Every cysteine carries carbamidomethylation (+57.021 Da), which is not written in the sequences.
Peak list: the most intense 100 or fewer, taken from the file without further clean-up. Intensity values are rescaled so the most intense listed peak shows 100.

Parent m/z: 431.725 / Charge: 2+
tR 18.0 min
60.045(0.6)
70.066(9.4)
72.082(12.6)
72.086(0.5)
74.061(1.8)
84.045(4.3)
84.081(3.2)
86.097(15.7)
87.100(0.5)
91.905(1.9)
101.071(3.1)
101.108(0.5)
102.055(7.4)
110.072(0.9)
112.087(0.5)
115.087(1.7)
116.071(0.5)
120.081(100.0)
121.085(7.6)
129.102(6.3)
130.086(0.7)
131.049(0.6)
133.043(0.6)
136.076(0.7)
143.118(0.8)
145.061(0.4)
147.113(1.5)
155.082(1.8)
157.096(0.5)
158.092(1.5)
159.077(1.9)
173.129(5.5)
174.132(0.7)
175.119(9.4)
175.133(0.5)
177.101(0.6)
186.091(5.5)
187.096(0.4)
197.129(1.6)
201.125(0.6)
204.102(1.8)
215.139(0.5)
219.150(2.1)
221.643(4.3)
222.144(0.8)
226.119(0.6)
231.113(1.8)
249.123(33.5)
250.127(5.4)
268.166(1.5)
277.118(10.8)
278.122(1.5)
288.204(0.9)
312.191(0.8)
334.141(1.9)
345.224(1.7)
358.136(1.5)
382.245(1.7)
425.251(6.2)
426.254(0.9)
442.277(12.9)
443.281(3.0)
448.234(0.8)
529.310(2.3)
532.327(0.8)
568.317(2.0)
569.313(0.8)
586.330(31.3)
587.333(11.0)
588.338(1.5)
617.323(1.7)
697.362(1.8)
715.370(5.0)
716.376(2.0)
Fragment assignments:
* 175.119 = y1
* 288.204 = y2
* 345.224 = y3
* 442.277 = y4
* 221.643 = y4^2
* 529.310 = y5
* 586.330 = y6
* 715.370 = y7
* 277.118 = b2
* 334.141 = b3
* 158.092 = y1-NH3
* 425.251 = y4-NH3
* 568.317 = y6-H2O
* 697.362 = y7-H2O
* 249.123 = a2
* 145.061 = internal GS
* 155.082 = internal PG
* 268.166 = internal PGL
* 60.045 = immonium S
* 70.066 = immonium P
* 84.045 = immonium E-H2O
* 86.097 = immonium L/I
* 102.055 = immonium E
* 112.087 = immonium R-NH3
* 120.081 = immonium F
* 87.100 = immonium L/I iso1
* 121.085 = immonium F iso1
* 222.144 = y4^2 iso1
* 250.127 = a2 iso1
* 278.122 = b2 iso1
* 426.254 = y4-NH3 iso1
* 443.281 = y4 iso1
* 587.333 = y6 iso1
* 588.338 = y6 iso2
* 716.376 = y7 iso1
Likeliest peptide: FEGSPGLR
Confidence: 99%
Competing matches: nothing close
Modified residues: none | Calculated mass: 861.4345 Da | Explained intensity: 81% | Species: Homo sapiens | Residues whose order the peaks leave open: none

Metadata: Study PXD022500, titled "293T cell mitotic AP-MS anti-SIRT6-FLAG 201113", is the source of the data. The sample analysed here came from Homo sapiens. Sample conditions: strain: HEK293T; material: cells; treatment: paclitaxel (mitotic arrest); time: mitosis; medium: DMEM with 10% fetal bovine serum; extract: anti-FLAG immunoprecipitation, in-gel digest. Proteins were subjected to digestion with trypsin. Mass spectrometer: Q Exactive HF. Fragmentation method: HCD.